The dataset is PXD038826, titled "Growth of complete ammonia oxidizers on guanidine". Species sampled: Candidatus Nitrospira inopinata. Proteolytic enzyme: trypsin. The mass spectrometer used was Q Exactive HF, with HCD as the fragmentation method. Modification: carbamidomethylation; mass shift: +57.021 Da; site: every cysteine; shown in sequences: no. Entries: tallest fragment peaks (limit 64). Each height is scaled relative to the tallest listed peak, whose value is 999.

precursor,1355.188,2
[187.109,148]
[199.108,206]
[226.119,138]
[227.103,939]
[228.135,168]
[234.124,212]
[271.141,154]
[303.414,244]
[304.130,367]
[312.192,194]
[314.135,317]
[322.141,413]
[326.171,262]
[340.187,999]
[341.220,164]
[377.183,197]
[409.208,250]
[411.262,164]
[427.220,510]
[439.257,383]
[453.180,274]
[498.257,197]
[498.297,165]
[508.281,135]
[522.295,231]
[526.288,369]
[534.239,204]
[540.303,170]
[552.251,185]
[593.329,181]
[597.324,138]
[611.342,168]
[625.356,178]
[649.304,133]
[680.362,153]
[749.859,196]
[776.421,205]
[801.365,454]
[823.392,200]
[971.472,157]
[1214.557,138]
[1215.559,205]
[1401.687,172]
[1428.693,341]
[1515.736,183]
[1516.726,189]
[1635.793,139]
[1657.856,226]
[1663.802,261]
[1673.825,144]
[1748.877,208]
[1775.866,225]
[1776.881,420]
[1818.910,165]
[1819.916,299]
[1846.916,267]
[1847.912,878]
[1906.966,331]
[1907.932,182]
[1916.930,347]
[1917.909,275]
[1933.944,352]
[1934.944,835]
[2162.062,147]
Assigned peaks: 776.421 -> y7, 801.365 -> b7, 971.472 -> b9 +GI, 1214.557 -> b11 +NE, 1428.693 -> b13 +TL, 1775.866 -> b16 +SFL, 1846.916 -> b17 +A, 1933.944 -> b18 +S, 649.304 -> b12-H2O++, 749.859 -> b14-NH3++, 823.392 -> b15-NH3++, 1916.930 -> b18-NH3, 234.124 -> a2, 1818.910 -> a17, 1215.559 -> b11 isotope, 1776.881 -> b16 isotope, 1819.916 -> a17 isotope
Shortlist:
  NFPGRNDGINETLSFLASPEIVTAF (good)
Elemental formula: C122H185N31O39; Backbone bonds with an ion: 7 of 24; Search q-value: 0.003; Protein's organism: Candidatus Nitrospira; Precursor neutral mass: 2708.361 Da; Order not fixed by the main ion series: N1-D7, G8-I9, N10-E11, T12-L13, S14-L16, P19-F25